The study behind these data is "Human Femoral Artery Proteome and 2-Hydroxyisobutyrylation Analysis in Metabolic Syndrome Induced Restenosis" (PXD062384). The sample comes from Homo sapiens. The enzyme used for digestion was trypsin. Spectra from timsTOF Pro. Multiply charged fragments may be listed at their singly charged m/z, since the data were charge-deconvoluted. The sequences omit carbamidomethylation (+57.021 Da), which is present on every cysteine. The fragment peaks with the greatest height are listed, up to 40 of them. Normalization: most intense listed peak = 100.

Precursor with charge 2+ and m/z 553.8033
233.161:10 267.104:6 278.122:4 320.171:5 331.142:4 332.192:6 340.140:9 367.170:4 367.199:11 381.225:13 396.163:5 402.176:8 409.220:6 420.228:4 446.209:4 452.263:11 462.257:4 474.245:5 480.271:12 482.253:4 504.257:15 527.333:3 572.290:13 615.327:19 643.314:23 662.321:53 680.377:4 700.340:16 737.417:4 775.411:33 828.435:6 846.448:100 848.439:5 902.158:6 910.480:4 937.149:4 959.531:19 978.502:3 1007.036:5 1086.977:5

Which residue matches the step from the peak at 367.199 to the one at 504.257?
For a gap of 137.058, the match is histidine (H), with residue mass 137.059.

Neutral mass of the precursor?
Applying (m/z − 1.00728) × 2 yields 1105.592 Da.

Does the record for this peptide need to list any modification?
No, none to report.

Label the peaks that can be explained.
367.20 = y3 +YGK, 504.26 = y4 +H, 662.32 = y6 +GT, 775.41 = y7 +L, 846.45 = y8 +A, 959.53 = y9 +L, 480.27 = y9++, 828.44 = y8-H2O, 402.18 = internal THY, 409.22 = internal LGTH

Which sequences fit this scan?
FLALGTHYGK
Probability: 99%

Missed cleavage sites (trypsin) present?
No, none.

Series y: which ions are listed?
y3, y4, y6, y7, y8 and y9.

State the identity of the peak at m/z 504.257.
At m/z 504.257 the ion is y4, which denotes the last 4 residues (HYGK), charge 1+.

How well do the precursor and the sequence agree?
The calculated value is m/z 553.8033, and the resulting error is 0.0 ppm.